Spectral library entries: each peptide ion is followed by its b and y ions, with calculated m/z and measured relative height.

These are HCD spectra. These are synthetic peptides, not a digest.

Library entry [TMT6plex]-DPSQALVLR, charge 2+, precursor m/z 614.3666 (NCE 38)
m=345.197 i=100 b1
m=883.536 i=86 y8
m=175.119 i=53 y1
m=728.378 i=30 b5
m=841.462 i=21 b6
m=657.341 i=12 b4
m=940.530 i=10 b7
m=288.203 i=6 y2
m=387.271 i=4 y3
m=529.282 i=4 b3
m=571.393 i=4 y5
m=699.451 i=3 y6
m=786.483 i=3 y7
m=1053.614 i=3 b8

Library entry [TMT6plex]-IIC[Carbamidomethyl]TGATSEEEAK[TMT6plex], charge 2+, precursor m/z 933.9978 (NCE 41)
m=343.254 i=100 b1
m=376.276 i=51 y1
m=456.338 i=40 b2
m=447.313 i=33 y2
m=616.369 i=24 b3
m=774.438 i=17 b5
m=576.355 i=15 y3
m=845.475 i=14 b6
m=705.398 i=13 y4
m=1022.520 i=11 y7
m=717.417 i=10 b4
m=921.473 i=8 y6
m=834.441 i=7 y5
m=1150.579 i=5 y9

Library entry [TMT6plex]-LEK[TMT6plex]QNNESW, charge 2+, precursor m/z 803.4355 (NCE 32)
m=657.875 i=100 b7(2+)
m=701.391 i=62 b8(2+)
m=593.353 i=40 b6(2+)
m=472.297 i=21 b2
m=536.332 i=20 b5(2+)
m=343.254 i=16 b1
m=1263.617 i=14 y8
m=1134.574 i=11 y7
m=479.310 i=10 b4(2+)
m=292.129 i=6 y2
m=829.555 i=6 b3
m=957.613 i=6 b4
m=1071.656 i=6 b5
m=205.097 i=5 y1
m=1185.699 i=3 b6
m=1314.742 i=2 b7

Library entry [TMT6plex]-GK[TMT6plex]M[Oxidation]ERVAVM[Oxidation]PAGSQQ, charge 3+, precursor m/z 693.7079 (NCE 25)
m=746.923 i=100 b9(2+)
m=967.024 i=100 b14(2+)
m=830.968 i=82 b11(2+)
m=902.994 i=82 b13(2+)
m=147.076 i=73 y1
m=859.478 i=55 b12(2+)
m=587.278 i=45 y6
m=673.405 i=36 b8(2+)
m=275.135 i=27 y2
m=419.188 i=18 y4
m=362.167 i=9 y3

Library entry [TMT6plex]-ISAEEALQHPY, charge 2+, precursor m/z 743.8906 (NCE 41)
m=830.446 i=100 b6
m=759.409 i=82 b5
m=943.530 i=38 b7
m=279.134 i=33 y2
m=630.366 i=32 b4
m=1071.588 i=19 b8
m=343.254 i=15 b1
m=501.323 i=15 b3
m=430.286 i=10 b2
m=416.193 i=3 y3

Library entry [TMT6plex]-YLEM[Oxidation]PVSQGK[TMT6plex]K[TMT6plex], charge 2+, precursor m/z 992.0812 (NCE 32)
m=1201.767 i=100 y7
m=635.360 i=76 b3
m=393.234 i=48 b1
m=782.396 i=42 b4
m=1005.646 i=42 y5
m=506.318 i=41 b2
m=790.555 i=28 y3
m=601.387 i=27 y7(2+)
m=376.276 i=21 y1
m=1348.802 i=19 y8
m=918.614 i=17 y4
m=978.517 i=15 b6
m=674.905 i=13 y8(2+)
m=804.447 i=11 b10(2+)
m=795.968 i=9 y10(2+)
m=1193.607 i=8 b8
m=1477.845 i=8 y9
m=739.426 i=7 y9(2+)

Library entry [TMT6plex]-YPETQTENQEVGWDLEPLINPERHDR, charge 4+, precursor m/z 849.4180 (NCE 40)
m=393.234 i=100 b1
m=175.119 i=90 y1
m=623.836 i=87 y10(2+)
m=619.329 i=86 b3
m=744.900 i=72 y12(2+)
m=848.435 i=66 b5
m=923.963 i=60 y15(2+)
m=720.377 i=54 b4
m=973.498 i=38 y16(2+)
m=1078.525 i=33 b7
m=949.483 i=25 b6
m=802.413 i=24 y13(2+)
m=895.453 i=19 y14(2+)
m=427.205 i=17 y3
m=1038.019 i=16 y17(2+)
m=688.357 i=14 y11(2+)
m=1192.568 i=14 b8
m=490.286 i=13 b2
m=1246.665 i=13 y10
m=1159.070 i=8 y19(2+)
m=923.444 i=7 y7
m=290.146 i=6 y2
m=809.401 i=6 y6
m=462.226 i=4 y7(2+)
m=518.768 i=4 y8(2+)
m=1102.048 i=4 y18(2+)
m=405.204 i=3 y6(2+)
m=1036.528 i=3 y8
m=1149.612 i=3 y9
m=1223.591 i=3 y20(2+)
m=292.157 i=2 y4(2+)

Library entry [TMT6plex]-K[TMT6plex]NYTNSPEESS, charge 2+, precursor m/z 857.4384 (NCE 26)
m=761.401 i=100 b9(2+)
m=804.917 i=70 b10(2+)
m=696.880 i=37 b8(2+)
m=548.220 i=26 y5
m=583.832 i=25 b6(2+)
m=1166.657 i=20 b6
m=540.316 i=9 b5(2+)
m=1079.625 i=7 b5
m=635.252 i=6 y6
m=587.428 i=5 b1
m=965.582 i=5 b4
m=322.124 i=2 y3
m=701.471 i=2 b2
m=1392.752 i=2 b8
m=193.082 i=1 y2
m=632.359 i=1 b7(2+)
m=749.295 i=1 y7

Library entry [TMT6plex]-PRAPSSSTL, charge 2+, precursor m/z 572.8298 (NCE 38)
m=507.283 i=100 b8(2+)
m=456.759 i=74 b7(2+)
m=233.150 i=59 y2
m=912.510 i=35 b7
m=132.102 i=30 y1
m=825.478 i=26 b6
m=413.243 i=25 b6(2+)
m=483.324 i=15 b2
m=554.361 i=14 b3
m=738.446 i=11 b5
m=591.298 i=10 y6

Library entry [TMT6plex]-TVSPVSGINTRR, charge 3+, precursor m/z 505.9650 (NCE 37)
m=517.318 i=100 b3
m=175.119 i=32 y1
m=500.288 i=27 y9(2+)
m=430.286 i=19 b2
m=671.388 i=16 b11(2+)
m=803.448 i=14 y7
m=713.440 i=11 b5
m=857.493 i=11 b7
m=543.804 i=10 y10(2+)
m=331.220 i=9 y2
m=593.337 i=8 y11(2+)
m=716.416 i=8 y6
m=546.311 i=7 y4
m=402.228 i=6 y7(2+)
m=800.472 i=6 b6
m=358.712 i=5 y6(2+)
m=999.569 i=5 y9
m=659.395 i=4 y5
m=902.517 i=3 y8
m=1086.601 i=3 y10
m=432.268 i=2 y3
m=614.371 i=2 b4
m=1185.668 i=2 y11
m=216.638 i=1 y3(2+)
m=273.659 i=1 y4(2+)
m=330.201 i=1 y5(2+)
m=970.577 i=1 b8